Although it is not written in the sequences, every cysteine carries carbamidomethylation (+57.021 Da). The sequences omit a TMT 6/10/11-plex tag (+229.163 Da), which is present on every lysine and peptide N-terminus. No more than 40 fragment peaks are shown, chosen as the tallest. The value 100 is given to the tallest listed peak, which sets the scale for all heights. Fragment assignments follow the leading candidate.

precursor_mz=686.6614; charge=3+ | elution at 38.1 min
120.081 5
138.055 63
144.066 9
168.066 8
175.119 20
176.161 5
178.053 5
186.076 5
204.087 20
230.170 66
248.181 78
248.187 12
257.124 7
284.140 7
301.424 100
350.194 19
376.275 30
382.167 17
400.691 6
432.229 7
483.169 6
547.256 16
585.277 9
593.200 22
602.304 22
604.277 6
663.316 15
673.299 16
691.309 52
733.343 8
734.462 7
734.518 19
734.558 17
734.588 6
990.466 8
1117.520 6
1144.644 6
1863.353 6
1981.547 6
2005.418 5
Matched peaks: 175.119: y1, 230.170: whole tag, 432.229: b2, 547.256: b3, 585.277: y5-17, 602.304: y5, 604.277: b4, 663.316: b10^2, 673.299: b5-18, 691.309: b5, 733.343: y6, 1117.520: y9
Leading candidate: SDDGSHLQQQMPWGSR (very high)
Monoisotopic mass: 2056.9588 Da; Precursor error: +1.7 ppm; Intensity explained: 33%; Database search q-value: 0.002; Protein's organism: Mus musculus; Order not shown by the fragments: S1-D2, H6-L7, P12-S15

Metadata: The sample was sourced from Mus musculus. Proteins were proteolysed with trypsin. Peptides were fragmented with HCD and the spectra were recorded on Q Exactive HF.